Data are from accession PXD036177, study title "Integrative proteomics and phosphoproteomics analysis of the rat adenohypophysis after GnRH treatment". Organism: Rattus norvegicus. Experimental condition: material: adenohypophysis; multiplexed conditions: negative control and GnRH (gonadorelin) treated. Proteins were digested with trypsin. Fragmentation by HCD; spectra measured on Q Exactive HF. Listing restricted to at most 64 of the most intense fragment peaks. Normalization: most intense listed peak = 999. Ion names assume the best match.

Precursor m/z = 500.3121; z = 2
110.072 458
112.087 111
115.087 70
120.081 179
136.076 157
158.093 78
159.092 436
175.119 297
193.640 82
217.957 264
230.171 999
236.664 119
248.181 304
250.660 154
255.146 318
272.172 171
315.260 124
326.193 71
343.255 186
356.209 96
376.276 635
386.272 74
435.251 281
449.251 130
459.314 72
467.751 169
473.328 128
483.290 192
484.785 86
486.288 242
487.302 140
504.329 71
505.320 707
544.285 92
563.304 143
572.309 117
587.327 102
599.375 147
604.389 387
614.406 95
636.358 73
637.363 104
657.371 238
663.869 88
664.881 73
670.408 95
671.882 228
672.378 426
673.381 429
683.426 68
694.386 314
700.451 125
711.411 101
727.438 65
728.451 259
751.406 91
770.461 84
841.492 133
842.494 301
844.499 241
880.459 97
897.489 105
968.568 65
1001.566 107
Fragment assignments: 175.12 y1 +R; 272.17 y2 +P; 544.29 y5 +TGN; 657.37 y6 +L; 343.26 b1 +(+229.16)-I; 614.41 b4 +LTG; 728.45 b5 +N; 158.09 y1-NH3; 255.15 y2-NH3; 315.26 a1; 112.09 Imm-R-NH3; 230.17 whole tag
Interpretation: (+229.16)-ILTGNPR (firm)
Share of listed intensity explained: 24%; Cleavages seen: 5 of 6; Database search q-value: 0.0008; From protein: Alpha-2 antiplasmin (Serpinf1, Q68G45); Species: Rattus norvegicus